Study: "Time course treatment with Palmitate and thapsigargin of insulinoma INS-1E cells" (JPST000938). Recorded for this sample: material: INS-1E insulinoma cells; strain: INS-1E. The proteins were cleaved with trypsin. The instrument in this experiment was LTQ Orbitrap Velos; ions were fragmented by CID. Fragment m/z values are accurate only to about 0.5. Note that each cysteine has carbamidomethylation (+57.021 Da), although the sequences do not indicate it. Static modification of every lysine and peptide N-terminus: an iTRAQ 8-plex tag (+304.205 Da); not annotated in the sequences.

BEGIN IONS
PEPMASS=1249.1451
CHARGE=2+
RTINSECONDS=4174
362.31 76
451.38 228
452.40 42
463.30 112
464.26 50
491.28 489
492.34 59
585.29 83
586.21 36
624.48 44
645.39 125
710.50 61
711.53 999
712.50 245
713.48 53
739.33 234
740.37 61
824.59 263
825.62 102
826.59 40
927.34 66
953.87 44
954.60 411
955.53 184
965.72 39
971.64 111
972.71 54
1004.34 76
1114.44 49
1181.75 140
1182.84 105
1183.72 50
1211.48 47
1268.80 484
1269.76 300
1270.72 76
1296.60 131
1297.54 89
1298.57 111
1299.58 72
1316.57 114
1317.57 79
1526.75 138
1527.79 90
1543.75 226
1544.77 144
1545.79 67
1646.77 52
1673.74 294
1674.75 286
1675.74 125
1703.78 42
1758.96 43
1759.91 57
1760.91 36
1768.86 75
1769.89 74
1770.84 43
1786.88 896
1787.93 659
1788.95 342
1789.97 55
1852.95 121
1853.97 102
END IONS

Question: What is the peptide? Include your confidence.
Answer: GEPGPPDCDSPLFLPYK
Probability correct: 99%

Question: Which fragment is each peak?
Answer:
mz,ion
451.38,y1
711.53,y3
824.59,y4
971.64,y5
1181.75,y7
1268.80,y8
1543.75,y10
1852.95,y13
1004.34,y15²⁺
362.31,b1
491.28,b2
645.39,b4
954.60,b7
1114.44,b8
1316.57,b10
1526.75,b12
1673.74,b13
1786.88,b14
1211.48,b9-H2O
1298.57,b10-H2O
1768.86,b14-H2O
463.30,a2
1758.96,a14
452.40,y1+i
492.34,b2+i
712.50,y3+i
825.62,y4+i
972.71,y5+i
1182.84,y7+i
1269.76,y8+i
1317.57,b10+i
1527.79,b12+i
1544.77,y10+i
1674.75,b13+i
1787.93,b14+i
1853.97,y13+i

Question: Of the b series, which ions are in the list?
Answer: b1, b2, b4, b7, b8, b10, b12, b13 and b14.

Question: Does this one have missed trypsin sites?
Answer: It has none.

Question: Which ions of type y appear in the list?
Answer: y1, y3, y4, y5, y7, y8, y10, y13 and y15.

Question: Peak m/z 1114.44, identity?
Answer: m/z 1114.44: b8, the first 8 residues (GEPGPPDC), charge 1+.